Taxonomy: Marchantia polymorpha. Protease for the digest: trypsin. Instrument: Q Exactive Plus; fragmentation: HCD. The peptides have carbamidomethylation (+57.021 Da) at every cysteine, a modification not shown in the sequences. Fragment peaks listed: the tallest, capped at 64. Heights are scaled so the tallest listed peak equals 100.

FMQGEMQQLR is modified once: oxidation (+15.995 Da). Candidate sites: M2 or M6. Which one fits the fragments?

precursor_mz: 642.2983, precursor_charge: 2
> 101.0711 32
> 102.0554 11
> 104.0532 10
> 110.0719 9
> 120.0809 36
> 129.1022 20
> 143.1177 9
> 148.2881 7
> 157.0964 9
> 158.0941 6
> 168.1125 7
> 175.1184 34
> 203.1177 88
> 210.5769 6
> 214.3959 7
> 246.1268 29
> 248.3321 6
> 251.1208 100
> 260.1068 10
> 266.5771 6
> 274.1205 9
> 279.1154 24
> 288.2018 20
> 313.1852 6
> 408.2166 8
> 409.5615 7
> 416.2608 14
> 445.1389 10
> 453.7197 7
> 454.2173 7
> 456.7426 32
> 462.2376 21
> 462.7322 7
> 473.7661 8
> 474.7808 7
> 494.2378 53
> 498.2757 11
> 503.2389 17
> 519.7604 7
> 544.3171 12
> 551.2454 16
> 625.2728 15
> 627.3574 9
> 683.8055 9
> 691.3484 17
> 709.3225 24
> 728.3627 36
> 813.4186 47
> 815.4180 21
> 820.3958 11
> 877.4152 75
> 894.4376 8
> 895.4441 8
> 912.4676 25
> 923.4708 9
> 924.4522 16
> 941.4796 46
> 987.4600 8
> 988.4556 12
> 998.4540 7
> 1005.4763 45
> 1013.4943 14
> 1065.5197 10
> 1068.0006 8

M6 fits b2 at 279.1154, y7 at 877.4152 and y8 at 1005.4763; the alternative, M2, fails to. The site is M6: FMQGEM(ox)QQLR.

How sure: 0.99
Matched peaks: 251.1208 (a2); 877.4152 (y7); 494.2378 (y8-H2O²⁺); 813.4186 (y7-CH4SO); 941.4796 (y8-CH4SO); 1005.4763 (y8); 120.0809 (Imm-F); 175.1184 (y1); 101.0711 (Imm-Q); 279.1154 (b2); 288.2018 (y2); 503.2389 (y8²⁺); 691.3484 (y5); 416.2608 (y3); 544.3171 (y4); 988.4556 (y8-NH3); 102.0554 (Imm-E); 820.3958 (y6); 104.0532 (Imm-M); 260.1068 (internal MQ); 627.3574 (y5-CH4SO); 987.4600 (y8-H2O); 158.0941 (y1-NH3)